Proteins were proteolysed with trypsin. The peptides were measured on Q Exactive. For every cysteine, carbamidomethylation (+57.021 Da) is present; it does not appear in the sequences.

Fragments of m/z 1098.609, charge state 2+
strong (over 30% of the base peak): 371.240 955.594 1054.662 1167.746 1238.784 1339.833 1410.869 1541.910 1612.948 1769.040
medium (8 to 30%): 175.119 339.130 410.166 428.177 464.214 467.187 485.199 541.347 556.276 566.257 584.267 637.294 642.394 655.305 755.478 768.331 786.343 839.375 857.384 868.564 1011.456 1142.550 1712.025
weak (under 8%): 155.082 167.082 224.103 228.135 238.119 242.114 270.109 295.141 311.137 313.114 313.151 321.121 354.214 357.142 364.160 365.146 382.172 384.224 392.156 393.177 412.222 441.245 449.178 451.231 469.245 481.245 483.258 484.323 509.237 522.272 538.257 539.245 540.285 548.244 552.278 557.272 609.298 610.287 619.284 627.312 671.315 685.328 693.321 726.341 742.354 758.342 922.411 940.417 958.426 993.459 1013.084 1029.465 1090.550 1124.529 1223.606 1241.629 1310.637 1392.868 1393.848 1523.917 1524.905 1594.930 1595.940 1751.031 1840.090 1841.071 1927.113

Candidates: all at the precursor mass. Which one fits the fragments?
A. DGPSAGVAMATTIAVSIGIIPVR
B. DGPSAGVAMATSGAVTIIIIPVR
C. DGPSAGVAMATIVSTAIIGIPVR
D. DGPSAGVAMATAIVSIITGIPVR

D. b and y ions matched: 21 for A, 21 for B, 22 for C and 30 for D.

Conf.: 99%
Annotated peaks: internal GP 155.082, y1 175.119, internal AGV 228.135, a3 242.114, b3 270.109, internal GPSA 313.151, b4-H2O 339.130, y3-NH3 354.214, b4 357.142, y3 371.240, b5-H2O 410.166, internal PSAGV 412.222, b5 428.177, b6-H2O 467.187, internal PSAGVA 483.258, y4 484.323, b6 485.199, y5 541.347, a7 556.276, b7-H2O 566.257, b7 584.267, a8 627.312, b8-H2O 637.294, y6 642.394, b8 655.305, y7 755.478, b9-H2O 768.331, b9 786.343, b10-H2O 839.375, b10 857.384, y8 868.564, b11-H2O 940.417, y9 955.594, b11 958.426, b12-H2O 1011.456, b12 1029.465, y10 1054.662, b13 1142.550, y11 1167.746, b14-H2O 1223.606, y12 1238.784, b14 1241.629, b15-H2O 1310.637, y13 1339.833, y14-H2O 1392.868, y14-NH3 1393.848, y14 1410.869, y15 1541.910, y16-H2O 1594.930, y16-H2O+i 1595.940, y16 1612.948, y17 1712.025, y18-H2O 1751.031, y18 1769.040, y20 1927.113